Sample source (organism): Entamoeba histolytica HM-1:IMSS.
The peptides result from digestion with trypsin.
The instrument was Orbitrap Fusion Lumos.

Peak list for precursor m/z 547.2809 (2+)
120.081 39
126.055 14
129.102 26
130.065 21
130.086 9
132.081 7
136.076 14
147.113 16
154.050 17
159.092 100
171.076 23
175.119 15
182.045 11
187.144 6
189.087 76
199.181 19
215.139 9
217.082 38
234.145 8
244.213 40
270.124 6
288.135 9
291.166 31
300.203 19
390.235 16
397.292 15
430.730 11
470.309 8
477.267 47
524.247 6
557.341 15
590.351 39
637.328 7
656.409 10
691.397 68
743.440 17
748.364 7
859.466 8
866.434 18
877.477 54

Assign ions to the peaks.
{"147.11": "y1 +K", "234.15": "y2 +S", "291.17": "y3 +G", "390.24": "y4 +V", "477.27": "y5 +S", "590.35": "y6 +I", "691.40": "y7 +T", "877.48": "y8 +W", "217.08": "b2 +SE", "129.10": "y1-H2O", "130.09": "y1-NH3", "859.47": "y8-H2O", "430.73": "y8-NH3++", "189.09": "a2", "187.14": "int. TI-CO", "215.14": "int. TI", "270.12": "int. WT-H2O", "288.14": "int. WT", "159.09": "W immonium"}

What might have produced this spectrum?
SEWTISVGSK
Confidence in the match: 0.99

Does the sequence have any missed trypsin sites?
Missed sites: 0.

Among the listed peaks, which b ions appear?
b2.